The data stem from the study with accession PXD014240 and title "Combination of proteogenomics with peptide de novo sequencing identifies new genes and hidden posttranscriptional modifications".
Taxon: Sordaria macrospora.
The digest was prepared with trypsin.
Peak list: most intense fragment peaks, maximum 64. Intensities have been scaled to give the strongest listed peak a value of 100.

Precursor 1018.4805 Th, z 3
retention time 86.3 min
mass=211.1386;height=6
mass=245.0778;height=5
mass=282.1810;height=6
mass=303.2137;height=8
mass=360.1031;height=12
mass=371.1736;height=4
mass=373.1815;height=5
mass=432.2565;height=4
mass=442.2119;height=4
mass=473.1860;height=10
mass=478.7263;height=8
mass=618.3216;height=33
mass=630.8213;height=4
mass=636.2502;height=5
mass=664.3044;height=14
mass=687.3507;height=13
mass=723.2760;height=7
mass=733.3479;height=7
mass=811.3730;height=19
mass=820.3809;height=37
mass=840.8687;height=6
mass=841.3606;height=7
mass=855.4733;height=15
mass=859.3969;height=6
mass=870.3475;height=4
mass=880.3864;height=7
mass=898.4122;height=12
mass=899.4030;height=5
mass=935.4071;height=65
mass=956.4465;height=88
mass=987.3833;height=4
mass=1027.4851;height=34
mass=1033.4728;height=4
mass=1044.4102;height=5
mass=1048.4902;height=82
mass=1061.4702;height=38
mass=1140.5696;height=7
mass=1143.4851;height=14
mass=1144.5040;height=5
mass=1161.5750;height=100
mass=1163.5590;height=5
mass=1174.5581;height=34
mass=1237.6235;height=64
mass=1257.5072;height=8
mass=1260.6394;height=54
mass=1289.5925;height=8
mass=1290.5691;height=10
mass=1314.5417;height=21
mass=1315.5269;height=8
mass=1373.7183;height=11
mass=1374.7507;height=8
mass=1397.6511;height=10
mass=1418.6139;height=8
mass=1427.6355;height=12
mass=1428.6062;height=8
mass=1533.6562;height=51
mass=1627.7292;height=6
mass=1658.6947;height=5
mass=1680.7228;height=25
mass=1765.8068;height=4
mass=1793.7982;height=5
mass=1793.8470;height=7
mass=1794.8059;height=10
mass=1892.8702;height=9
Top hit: RTDYQFSYIDEDFLVLIDSN[Deamidated]GEEKR (high, 99%)
PTMs: deamidation on N20 | Monoisotopic mass: 3052.4302 Da | Share of listed intensity explained: 62% | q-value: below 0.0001 | Protein match: Eukaryotic translation initiation factor 5A (SMACR_01714, A0A8S9A1U8) | Position in protein: 93-117 | Measured neutral mass: 3052.420 Da | Stretches of unproven order: R1-D3, Y4-Q5, G21-E22, K24-R25
Fragment matches:
245.08  int DE
303.21  y2
360.10  int DED
373.18  b3
432.26  y3
473.19  int IDED
618.32  y5
630.82  y11 2+
664.30  b5
733.35  y6
811.37  b6
820.38  y7
840.87  b13 2+
880.39  b7-H2O
898.41  b7
935.41  y8
1033.47  a8
1048.49  y9
1061.47  b8
1161.58  y10
1174.56  b9
1260.64  y11
1289.59  b10
1373.72  y12
1418.61  b11
1533.66  b12
1680.72  b13
1765.81  a14
1793.80  b14
1794.81  b14 isotope
1892.87  b15